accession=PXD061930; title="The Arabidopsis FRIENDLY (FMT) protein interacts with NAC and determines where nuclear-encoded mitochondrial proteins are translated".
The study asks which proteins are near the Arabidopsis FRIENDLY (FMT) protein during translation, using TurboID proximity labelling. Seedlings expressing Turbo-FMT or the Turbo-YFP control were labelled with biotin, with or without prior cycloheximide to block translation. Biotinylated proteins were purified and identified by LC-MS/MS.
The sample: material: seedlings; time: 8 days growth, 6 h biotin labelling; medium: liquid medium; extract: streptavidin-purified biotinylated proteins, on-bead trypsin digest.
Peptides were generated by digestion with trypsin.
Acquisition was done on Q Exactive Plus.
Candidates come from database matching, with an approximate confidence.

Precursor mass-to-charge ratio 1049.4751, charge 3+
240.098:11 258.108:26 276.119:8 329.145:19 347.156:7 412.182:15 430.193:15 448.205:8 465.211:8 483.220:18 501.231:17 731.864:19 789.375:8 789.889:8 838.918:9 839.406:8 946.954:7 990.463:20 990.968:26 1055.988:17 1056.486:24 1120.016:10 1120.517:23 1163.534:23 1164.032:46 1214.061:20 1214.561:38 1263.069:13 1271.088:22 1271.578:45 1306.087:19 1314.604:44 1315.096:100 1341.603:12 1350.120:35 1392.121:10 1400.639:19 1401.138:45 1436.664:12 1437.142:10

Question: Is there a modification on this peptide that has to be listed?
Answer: No, none.

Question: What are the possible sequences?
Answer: SSTATASNTSQMSSEVDSVRGEESSLQNTR (prob. 99%)

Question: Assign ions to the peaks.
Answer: y10 = 1120.517, y13++ = 731.864, y14++ = 789.375, y15++ = 838.918, y17++ = 946.954, y18++ = 990.463, y19++ = 1055.988, y20++ = 1120.016, y21++ = 1163.534, y22++ = 1214.061, y23++ = 1271.088, y24++ = 1314.604, y25++ = 1350.120, y26++ = 1400.639, b3 = 276.119, b4 = 347.156, b5 = 448.205, b26++ = 1315.096, y25-NH3++ = 1341.603, y26-NH3++ = 1392.121, b3-H2O = 258.108, b4-H2O = 329.145, b5-H2O = 430.193, b6-H2O = 501.231, b26-H2O++ = 1306.087, y18++ iso1 = 990.968, y19++ iso1 = 1056.486, y21++ iso1 = 1164.032, y22++ iso1 = 1214.561, y26++ iso1 = 1401.138